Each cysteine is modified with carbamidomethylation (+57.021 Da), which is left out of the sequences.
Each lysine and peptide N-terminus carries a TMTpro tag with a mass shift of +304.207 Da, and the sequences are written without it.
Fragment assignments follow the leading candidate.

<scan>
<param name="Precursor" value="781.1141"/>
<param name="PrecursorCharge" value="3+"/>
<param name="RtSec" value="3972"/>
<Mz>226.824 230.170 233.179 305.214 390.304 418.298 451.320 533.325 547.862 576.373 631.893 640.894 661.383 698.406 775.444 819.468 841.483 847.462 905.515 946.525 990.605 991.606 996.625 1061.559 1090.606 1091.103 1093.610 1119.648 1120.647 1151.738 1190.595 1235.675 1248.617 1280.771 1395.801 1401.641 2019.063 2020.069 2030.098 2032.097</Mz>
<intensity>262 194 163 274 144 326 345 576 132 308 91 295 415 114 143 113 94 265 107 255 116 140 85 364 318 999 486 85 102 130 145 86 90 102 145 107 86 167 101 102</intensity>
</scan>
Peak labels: y1+ +K at 451.320; y4++ +PNK at 547.862; y5+ +G at 1151.738; y5++ at 576.373; y6+ +E at 1280.771; y6++ at 640.894; y7+ +D at 1395.801; y7++ at 698.406; b1+ +I at 418.298; b2+ +D at 533.325; b3+ +Q at 661.383; b4+ +W at 847.462; b5+ +V at 946.525; b6+ +D at 1061.559; b7+ +E at 1190.595; y6-H2O++ at 631.893; a1+ at 390.304; a4+ at 819.468; precursor-NH3+++ at 775.444; whole tag at 305.214
Best hit: IDQWVDEGPNKK
Estimated probability: 99%
PTMs: only the fixed ones; Calculated monoisotopic mass: 2340.3259 Da; Intensity explained: 55%; Species: Bdellovibrio bacteriovorus; Neutral mass: 2340.320 Da

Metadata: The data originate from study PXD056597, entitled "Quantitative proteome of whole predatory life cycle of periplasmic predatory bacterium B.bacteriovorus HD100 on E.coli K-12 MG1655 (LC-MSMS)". Organism(s): Bdellovibrio bacteriovorus HD100. Sample details: strain: HD100 and K-12 MG1655; material: cell pellet; genotype: wild type; medium: Ca/HEPES buffer. Enzymatic digestion was performed using trypsin. Acquired on Orbitrap Fusion Lumos.